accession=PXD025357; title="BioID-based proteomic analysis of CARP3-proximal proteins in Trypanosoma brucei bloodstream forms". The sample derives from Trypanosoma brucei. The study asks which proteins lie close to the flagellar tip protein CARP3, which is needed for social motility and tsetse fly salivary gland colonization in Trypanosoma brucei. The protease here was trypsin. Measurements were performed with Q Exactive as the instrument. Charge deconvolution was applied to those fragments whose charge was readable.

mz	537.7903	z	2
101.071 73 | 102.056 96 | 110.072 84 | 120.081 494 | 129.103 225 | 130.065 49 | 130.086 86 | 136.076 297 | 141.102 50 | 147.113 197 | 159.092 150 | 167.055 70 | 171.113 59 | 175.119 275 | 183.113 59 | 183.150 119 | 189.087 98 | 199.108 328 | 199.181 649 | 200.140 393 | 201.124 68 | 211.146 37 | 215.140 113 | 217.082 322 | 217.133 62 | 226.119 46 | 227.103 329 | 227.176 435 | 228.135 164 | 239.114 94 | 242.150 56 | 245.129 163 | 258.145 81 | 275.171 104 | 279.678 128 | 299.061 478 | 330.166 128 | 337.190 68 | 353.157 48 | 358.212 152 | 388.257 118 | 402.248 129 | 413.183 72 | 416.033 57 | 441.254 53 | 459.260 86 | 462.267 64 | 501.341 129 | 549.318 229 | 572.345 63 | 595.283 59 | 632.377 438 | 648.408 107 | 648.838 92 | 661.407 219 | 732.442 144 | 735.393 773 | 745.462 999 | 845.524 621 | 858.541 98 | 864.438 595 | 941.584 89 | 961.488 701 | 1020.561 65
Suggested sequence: IPEWFLNR (99%)
Modified residues: none; Formula: C52H75N13O12; Calculated mass: 1073.5658 Da; Mass error: +0.2 ppm; Share of listed intensity explained: 28%; Bond coverage: 6 of 7; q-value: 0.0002; Species: Trypanosoma brucei; Measured neutral mass: 1073.566 Da
What each peak is:
y1	175.119
y3	402.248
y4	549.318
y5	735.393
y6	864.438
y7	961.488
b2	211.146
a2	183.150
int PEW	413.183
E immonium	102.056
F immonium	120.081
W immonium	159.092